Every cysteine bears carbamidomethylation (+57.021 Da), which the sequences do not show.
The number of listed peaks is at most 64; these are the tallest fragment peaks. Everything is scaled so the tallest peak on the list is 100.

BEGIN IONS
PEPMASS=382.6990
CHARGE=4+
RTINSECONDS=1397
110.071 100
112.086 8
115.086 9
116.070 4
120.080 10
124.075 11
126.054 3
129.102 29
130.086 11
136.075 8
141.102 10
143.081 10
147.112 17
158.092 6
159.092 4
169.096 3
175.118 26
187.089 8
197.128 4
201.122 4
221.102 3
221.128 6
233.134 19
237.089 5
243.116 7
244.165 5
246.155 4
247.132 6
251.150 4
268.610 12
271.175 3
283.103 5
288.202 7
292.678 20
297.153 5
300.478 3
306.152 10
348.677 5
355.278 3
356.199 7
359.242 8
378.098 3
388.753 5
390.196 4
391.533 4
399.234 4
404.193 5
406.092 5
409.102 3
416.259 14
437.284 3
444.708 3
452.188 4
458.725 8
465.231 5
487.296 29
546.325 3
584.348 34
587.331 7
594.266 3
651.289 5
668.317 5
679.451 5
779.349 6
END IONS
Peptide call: M(ox)LLHE(-h2o)GQHPAQLR - 55%
Peak annotations: 175.118 y1 +R, 288.202 y2 +L, 416.259 y3 +Q, 487.296 y4 +A, 584.348 y5 +P, 292.678 y5^2+, 404.193 b7^2+, 158.092 y1-NH3, 271.175 y2-NH3, 399.234 y3-NH3, 197.128 b2-CH4SO, 243.116 b2-H2O, 356.199 b3-H2O, 247.132 b4-H2O^2+, 141.102 int. PA-CO, 169.096 int. PA, 251.150 int. LH, 297.153 int. PAQ, 306.152 int. HPA, 110.071 immonium H, 112.086 immonium R-NH3

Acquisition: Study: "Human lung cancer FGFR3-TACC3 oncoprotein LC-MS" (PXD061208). The sample material stems from Homo sapiens. The sample: strain: A549; material: cell lysate immunoprecipitate; extract: anti-FLAG immunoprecipitation. Proteolysis: trypsin. For these measurements the instrument was Orbitrap Exploris 480 and fragmentation was done by HCD.